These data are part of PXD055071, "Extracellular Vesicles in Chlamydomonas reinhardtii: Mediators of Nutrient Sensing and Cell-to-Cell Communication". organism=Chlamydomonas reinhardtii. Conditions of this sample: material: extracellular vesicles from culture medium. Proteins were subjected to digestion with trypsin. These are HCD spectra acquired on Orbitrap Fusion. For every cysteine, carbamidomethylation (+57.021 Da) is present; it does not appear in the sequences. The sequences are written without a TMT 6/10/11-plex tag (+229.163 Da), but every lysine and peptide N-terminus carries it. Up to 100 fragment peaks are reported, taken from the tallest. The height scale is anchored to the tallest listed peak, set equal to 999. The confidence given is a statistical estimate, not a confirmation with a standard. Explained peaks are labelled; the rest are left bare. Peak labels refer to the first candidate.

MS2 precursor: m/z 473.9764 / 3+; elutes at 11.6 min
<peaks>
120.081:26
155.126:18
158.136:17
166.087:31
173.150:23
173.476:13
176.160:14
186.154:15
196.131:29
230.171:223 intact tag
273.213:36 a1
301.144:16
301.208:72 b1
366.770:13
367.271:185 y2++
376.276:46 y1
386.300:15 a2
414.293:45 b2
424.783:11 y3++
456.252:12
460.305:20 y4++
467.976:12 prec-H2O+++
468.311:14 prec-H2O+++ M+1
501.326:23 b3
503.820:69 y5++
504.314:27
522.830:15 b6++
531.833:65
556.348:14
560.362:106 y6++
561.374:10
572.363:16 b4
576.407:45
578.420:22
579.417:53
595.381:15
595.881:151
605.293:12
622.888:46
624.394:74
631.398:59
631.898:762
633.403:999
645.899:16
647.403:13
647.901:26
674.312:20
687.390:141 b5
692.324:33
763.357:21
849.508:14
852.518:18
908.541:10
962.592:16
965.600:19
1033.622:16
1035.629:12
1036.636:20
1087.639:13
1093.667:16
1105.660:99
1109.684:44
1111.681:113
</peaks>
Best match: ALSADKK, probability 99%
Modifications: only the fixed ones
Molecular formula: C55[13C]12H117N12[15N]3O17
Calculated monoisotopic mass: 1418.9065 Da
Matched intensity: 25%
Bonds covered: 6 of 6
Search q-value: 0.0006
Precursor neutral mass: 1418.907 Da
Peptide ends: one end was not made by the enzyme